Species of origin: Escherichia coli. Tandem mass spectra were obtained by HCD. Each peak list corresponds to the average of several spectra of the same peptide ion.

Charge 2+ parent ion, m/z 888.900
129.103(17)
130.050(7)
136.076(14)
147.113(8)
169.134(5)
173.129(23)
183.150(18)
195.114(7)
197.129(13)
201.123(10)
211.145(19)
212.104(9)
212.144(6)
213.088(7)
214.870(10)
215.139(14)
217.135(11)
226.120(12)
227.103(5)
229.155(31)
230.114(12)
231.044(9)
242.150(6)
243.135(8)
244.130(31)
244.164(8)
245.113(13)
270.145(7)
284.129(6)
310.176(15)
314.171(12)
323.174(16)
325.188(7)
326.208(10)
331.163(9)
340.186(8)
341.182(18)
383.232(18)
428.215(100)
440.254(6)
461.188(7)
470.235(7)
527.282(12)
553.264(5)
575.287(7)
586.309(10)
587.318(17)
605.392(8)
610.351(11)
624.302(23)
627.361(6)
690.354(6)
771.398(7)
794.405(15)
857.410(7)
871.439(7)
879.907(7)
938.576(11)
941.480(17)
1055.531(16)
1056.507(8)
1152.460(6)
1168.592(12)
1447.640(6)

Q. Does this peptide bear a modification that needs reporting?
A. Yes, the following: glutathionylation on C3.

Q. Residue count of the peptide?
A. Residues: 13.

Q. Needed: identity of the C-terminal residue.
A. Lysine, symbol K.

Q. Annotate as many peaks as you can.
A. 147.113 is y(1) | 310.176 is y(2) | 553.264 is y(4) | 624.302 is y(5) | 794.405 is y(7) | 941.480 is y(8) | 1055.531 is y(9) | 1168.592 is y(10) | 201.123 is b(2) | 129.103 is y(1)-H2O | 173.129 is a(2) | 879.907 is prec-H2O++ | 242.150 is int. GIA | 428.215 is int. IAQD | 136.076 is Y immonium

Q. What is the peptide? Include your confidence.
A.
* SIC(+305.07)LNFGIAQDYK 99%

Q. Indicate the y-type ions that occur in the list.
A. y1, y2, y4, y5, y7, y8, y9 and y10.